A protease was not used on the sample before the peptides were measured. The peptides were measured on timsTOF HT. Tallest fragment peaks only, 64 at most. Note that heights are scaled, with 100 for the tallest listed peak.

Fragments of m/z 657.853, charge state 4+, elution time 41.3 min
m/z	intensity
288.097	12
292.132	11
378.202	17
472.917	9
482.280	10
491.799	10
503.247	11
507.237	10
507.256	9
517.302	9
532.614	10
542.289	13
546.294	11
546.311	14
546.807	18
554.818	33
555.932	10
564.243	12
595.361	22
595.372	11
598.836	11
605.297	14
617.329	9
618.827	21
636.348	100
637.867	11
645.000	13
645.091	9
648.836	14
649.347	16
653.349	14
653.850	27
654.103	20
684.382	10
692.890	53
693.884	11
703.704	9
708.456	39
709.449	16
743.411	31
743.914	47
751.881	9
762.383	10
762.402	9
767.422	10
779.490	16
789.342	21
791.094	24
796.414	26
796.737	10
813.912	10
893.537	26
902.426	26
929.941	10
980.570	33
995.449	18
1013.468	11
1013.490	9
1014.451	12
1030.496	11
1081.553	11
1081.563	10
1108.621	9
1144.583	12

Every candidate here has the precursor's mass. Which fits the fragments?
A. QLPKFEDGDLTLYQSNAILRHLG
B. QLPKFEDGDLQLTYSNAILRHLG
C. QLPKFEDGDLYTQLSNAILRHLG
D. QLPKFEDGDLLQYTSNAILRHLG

A, that is, QLPKFEDGDLTLYQSNAILRHLG. Counting the matched b and y ions gives 14 for A, 10 for B, 10 for C and 10 for D.

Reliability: 0.99
Interpreted peaks: [(292.132, "internal YQ"), (378.202, "internal TLY"), (482.280, "y4"), (507.237, "b9-NH3²⁺"), (554.818, "y10²⁺"), (595.372, "y5"), (636.348, "y11²⁺"), (653.349, "prec-H2O⁴⁺"), (684.382, "y12-NH3²⁺"), (692.890, "y12²⁺"), (708.456, "y6"), (743.411, "b6"), (751.881, "b13-H2O²⁺"), (779.490, "y7"), (796.414, "y21³⁺"), (893.537, "y8"), (980.570, "y9"), (1013.468, "b9-NH3"), (1030.496, "b9"), (1081.553, "y19²⁺"), (1108.621, "y10")]